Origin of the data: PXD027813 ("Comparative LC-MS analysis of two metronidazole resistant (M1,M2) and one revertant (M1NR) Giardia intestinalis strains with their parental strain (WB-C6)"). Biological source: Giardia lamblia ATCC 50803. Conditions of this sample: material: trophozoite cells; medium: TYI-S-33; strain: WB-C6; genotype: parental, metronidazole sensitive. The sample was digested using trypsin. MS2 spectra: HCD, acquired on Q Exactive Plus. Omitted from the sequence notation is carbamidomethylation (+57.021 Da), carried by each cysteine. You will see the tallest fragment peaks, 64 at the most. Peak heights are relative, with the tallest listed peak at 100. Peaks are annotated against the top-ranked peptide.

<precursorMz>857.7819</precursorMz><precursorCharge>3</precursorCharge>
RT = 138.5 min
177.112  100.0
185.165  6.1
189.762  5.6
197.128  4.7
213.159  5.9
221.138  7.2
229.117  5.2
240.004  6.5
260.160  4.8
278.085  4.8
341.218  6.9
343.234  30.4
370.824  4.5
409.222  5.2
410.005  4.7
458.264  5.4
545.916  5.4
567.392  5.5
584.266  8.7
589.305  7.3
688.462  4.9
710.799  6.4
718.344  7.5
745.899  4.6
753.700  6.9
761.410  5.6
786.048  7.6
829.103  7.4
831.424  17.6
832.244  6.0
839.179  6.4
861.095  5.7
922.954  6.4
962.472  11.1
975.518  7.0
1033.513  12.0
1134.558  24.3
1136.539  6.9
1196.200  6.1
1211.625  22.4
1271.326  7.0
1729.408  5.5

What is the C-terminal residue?
Lysine, K.

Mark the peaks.
343.23,y(3) +PVK
458.26,y(4) +D
589.31,y(5) +M
718.34,y(6) +E
831.42,y(7) +L
962.47,y(8) +M
1033.51,y(9) +A
1134.56,y(10) +T
213.16,b(2) +VL
341.22,b(4) +GA
567.39,b(6) +LL
1211.63,b(12)
185.17,a(2)

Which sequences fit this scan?
VLGALLDDEGLDLLTAMLEMDPVK
Match probability: 0.99

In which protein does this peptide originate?
cyclin-dependent kinase (GL50803_008037, A8BZ95, Giardia intestinalis), residues 265 to 288.

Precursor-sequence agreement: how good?
Taking 857.7814 as the calculated m/z, the error equals +0.6 ppm.

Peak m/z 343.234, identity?
The ion y(3) accounts for m/z 343.234: the last 3 residues (PVK), charge 1+.

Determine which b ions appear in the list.
b2, b4, b6 and b12.